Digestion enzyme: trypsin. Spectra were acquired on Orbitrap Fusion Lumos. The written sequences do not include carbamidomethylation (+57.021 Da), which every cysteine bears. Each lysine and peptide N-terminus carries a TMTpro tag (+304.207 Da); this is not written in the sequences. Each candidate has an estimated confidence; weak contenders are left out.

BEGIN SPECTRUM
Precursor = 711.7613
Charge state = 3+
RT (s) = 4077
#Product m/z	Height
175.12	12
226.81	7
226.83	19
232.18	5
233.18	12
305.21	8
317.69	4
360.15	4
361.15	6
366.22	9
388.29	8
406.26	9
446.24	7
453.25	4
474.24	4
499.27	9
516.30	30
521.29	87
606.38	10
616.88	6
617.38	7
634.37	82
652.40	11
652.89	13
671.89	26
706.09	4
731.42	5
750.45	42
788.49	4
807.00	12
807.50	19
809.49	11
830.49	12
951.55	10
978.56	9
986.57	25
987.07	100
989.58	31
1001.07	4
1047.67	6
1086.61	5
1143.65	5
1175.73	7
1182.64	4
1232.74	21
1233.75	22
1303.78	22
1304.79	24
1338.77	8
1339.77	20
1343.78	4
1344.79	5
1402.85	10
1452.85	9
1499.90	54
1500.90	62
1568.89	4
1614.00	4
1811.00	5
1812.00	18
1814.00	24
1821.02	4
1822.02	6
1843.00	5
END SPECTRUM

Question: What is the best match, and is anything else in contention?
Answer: TDIPVAGGAVKPLMR (confidence 99%)

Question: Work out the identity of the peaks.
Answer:
- 175.12: y1
- 305.21: tag ion
- 406.26: b1
- 453.25: int(PVAGGA)
- 499.27: y4-NH3
- 516.30: y4
- 521.29: b2
- 606.38: a3
- 616.88: y9++
- 617.38: y9++ iso1
- 634.37: b3
- 652.40: y10++
- 652.89: y10++ iso1
- 706.09: p-NH3+++
- 731.42: b4
- 750.45: y12++
- 807.00: y13++
- 807.50: y13++ iso1
- 809.49: b11++
- 830.49: b5
- 1047.67: y6
- 1086.61: b9
- 1175.73: y8
- 1232.74: y9
- 1233.75: y9 iso1
- 1303.78: y10
- 1304.79: y10 iso1
- 1402.85: y11
- 1499.90: y12
- 1500.90: y12 iso1

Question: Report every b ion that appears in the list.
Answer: b1, b2, b3, b4, b5, b9 and b11.

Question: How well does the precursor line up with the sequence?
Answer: The theoretical value, m/z 711.7618, yields a relative error of -0.8 ppm.

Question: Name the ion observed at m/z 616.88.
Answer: m/z 616.88 is y9++: the last 9 residues (GGAVKPLMR), charge 2+.